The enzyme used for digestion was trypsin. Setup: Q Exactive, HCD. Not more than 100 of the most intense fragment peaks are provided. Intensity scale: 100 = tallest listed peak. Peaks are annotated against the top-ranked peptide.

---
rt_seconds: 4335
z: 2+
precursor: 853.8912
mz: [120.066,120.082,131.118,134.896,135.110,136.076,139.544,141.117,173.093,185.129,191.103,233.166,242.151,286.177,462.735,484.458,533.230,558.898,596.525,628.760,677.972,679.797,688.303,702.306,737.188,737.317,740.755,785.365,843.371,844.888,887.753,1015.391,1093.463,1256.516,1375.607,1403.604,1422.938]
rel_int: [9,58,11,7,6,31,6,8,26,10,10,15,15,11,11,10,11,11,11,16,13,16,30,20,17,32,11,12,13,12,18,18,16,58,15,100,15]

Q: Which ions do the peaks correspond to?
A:
120.066 y1
120.082 imm. F
136.076 imm. Y
173.093 y2-H2O
185.129 internal IA
191.103 y2
242.151 b2
286.177 y3-H2O
628.760 b10²⁺
688.303 b6-H2O
702.306 b11²⁺
785.365 b13-H2O²⁺
843.371 b7
844.888 prec-H2O²⁺
1093.463 b9
1256.516 b10
1375.607 a11
1403.604 b11

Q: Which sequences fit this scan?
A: LQEGYDHSYYFIAT
Estimated confidence: high

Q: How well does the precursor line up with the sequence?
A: Referenced to the computed m/z of 853.8885, the error is +3.2 ppm.

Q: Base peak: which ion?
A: m/z: 1403.604 | Ion: b11 | Description: the first 11 residues (LQEGYDHSYYF), charge 1+

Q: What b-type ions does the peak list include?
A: b2, b7, b9, b10 and b11.

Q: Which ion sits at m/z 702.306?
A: At m/z 702.306 the ion is b11²⁺, which denotes the first 11 residues (LQEGYDHSYYF), charge 2+.